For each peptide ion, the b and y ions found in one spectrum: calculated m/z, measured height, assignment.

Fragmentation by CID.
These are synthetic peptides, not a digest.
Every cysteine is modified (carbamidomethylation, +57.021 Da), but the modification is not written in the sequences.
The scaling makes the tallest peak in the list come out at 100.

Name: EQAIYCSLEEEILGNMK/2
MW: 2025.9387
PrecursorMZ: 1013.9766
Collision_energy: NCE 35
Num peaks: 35
329.146 7 b3
392.196 19 y3
442.230 14 b4
449.218 56 y4
467.239 3 y8²⁺
562.302 44 y5
588.302 15 y10²⁺
605.293 11 b5
675.386 27 y6
711.834 8 y12²⁺
765.324 20 b6
793.365 14 y13²⁺
804.428 36 y7
849.907 18 y14²⁺
852.356 8 b7
885.426 16 y15²⁺
933.471 58 y8
949.455 14 y16²⁺
965.440 27 b8
1062.514 59 y9
1094.482 17 b9
1175.598 20 y10
1223.525 8 b10
1262.630 64 y11
1352.568 19 b11
1422.660 78 y12
1465.651 23 b12
1578.736 22 b13
1585.724 100 y13
1635.757 6 b14
1698.808 9 y14
1749.800 4 b15
1769.845 7 y15
1880.840 7 b16
1897.903 1 y16

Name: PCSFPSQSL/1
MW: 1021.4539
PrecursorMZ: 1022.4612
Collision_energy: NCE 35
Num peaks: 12
345.123 2 b3
347.193 3 y3
434.225 2 y4
492.191 15 b4
531.277 100 y5
589.244 3 b5
676.276 4 b6
678.346 23 y6
765.378 8 y7
804.334 23 b7
891.367 25 b8
925.408 3 y8

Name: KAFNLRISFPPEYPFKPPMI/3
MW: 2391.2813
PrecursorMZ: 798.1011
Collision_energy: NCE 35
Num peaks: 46
231.129 1 b4²⁺
263.142 1 y2
293.175 1 y5²⁺
347.208 1 b3
360.195 6 y3
415.236 4 y7²⁺
422.264 3 b7²⁺
457.248 73 y4
461.251 3 b4
465.780 2 b8²⁺
539.314 9 b9²⁺
561.289 4 y9²⁺
574.335 7 b5
585.343 17 y5
587.840 8 b10²⁺
636.367 9 b11²⁺
658.341 91 y11²⁺
700.888 23 b12²⁺
730.436 25 b6
731.876 43 y12²⁺
732.411 100 y6
775.392 45 y13²⁺
782.420 75 b13²⁺
829.464 30 y7
843.520 10 b7
904.480 13 b15²⁺
909.984 8 y15²⁺
930.552 11 b8
966.526 31 y16²⁺
968.528 53 b16²⁺
992.527 16 y8
1017.054 11 b17²⁺
1023.548 9 y17²⁺
1065.580 19 b18²⁺
1077.620 51 b9
1097.082 26 y18²⁺
1121.570 13 y9
1132.600 71 y19²⁺
1174.673 1 b10
1218.623 17 y10
1271.726 1 b11
1315.676 9 y11
1400.769 5 b12
1462.744 1 y12
1563.832 10 b13
1660.885 1 b14

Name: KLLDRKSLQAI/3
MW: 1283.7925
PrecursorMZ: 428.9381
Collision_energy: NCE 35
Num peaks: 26
132.102 8 y1
178.139 1 b3²⁺
203.139 10 y2
242.186 1 b2
313.703 1 b5²⁺
330.208 4 y6²⁺
331.198 1 y3
355.270 1 b3
377.750 1 b6²⁺
408.259 48 y7²⁺
444.282 1 y4
465.772 1 y8²⁺
470.297 5 b4
477.808 5 b8²⁺
522.314 14 y9²⁺
531.314 1 y5
541.838 25 b9²⁺
577.356 100 b10²⁺
578.856 69 y10²⁺
626.398 1 b5
659.409 1 y6
754.493 1 b6
815.510 1 y7
841.525 1 b7
930.537 1 y8
954.609 1 b8

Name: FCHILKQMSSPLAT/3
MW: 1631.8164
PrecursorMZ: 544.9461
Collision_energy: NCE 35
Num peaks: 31
191.103 2 y2
223.086 1 b3²⁺
304.187 1 y3
308.106 5 b2
336.170 1 b5²⁺
400.218 8 b6²⁺
401.239 4 y4
445.165 3 b3
464.247 8 b7²⁺
481.752 3 y9²⁺
488.271 2 y5
529.767 13 b8²⁺
538.294 1 y10²⁺
558.249 5 b4
573.283 3 b9²⁺
575.304 1 y6
594.836 1 y11²⁺
616.799 5 b10²⁺
663.366 1 y12²⁺
665.326 2 b11²⁺
671.333 6 b5
706.344 1 y7
721.868 48 b12²⁺
743.381 1 y13²⁺
757.386 100 b13²⁺
799.428 5 b6
834.403 1 y8
927.487 1 b7
1058.527 1 b8
1145.559 1 b9
1232.591 1 b10

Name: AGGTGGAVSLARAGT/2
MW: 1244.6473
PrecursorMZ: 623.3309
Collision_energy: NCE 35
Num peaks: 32
186.087 1 b3
248.124 2 y3
287.135 4 b4
338.193 1 y7²⁺
344.156 2 b5
401.178 2 b6
404.225 36 y4
423.246 1 y9²⁺
472.215 6 b7
475.262 51 y5
480.267 2 y11²⁺
499.773 21 b12²⁺
530.791 3 y12²⁺
535.291 40 b13²⁺
559.302 6 y13²⁺
563.802 41 b14²⁺
571.283 23 b8
588.346 29 y6
658.315 8 b9
675.378 100 y7
771.400 12 b10
774.447 52 y8
842.437 12 b11
845.484 16 y9
902.505 16 y10
959.527 19 y11
998.538 29 b12
1060.575 1 y12
1069.575 4 b13
1117.596 1 y13
1126.596 1 b14
1174.617 1 y14

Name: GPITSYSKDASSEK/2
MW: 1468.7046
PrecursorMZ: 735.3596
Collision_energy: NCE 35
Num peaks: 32
268.166 6 b3
276.155 4 y2
363.187 11 y3
369.213 9 b4
382.693 1 y7²⁺
426.209 1 y8²⁺
450.219 13 y4
456.245 6 b5
475.235 1 b9²⁺
507.741 9 y9²⁺
510.753 1 b10²⁺
521.257 66 y5
551.257 9 y10²⁺
597.786 1 b12²⁺
601.780 100 y11²⁺
619.309 7 b6
636.284 36 y6
658.322 12 y12²⁺
662.307 4 b13²⁺
706.849 24 y13²⁺
764.378 26 y7
834.436 10 b8
851.411 78 y8
949.463 61 b9
1014.474 81 y9
1020.500 17 b10
1101.506 92 y10
1107.532 17 b11
1194.564 10 b12
1202.554 94 y11
1315.638 15 y12
1323.606 28 b13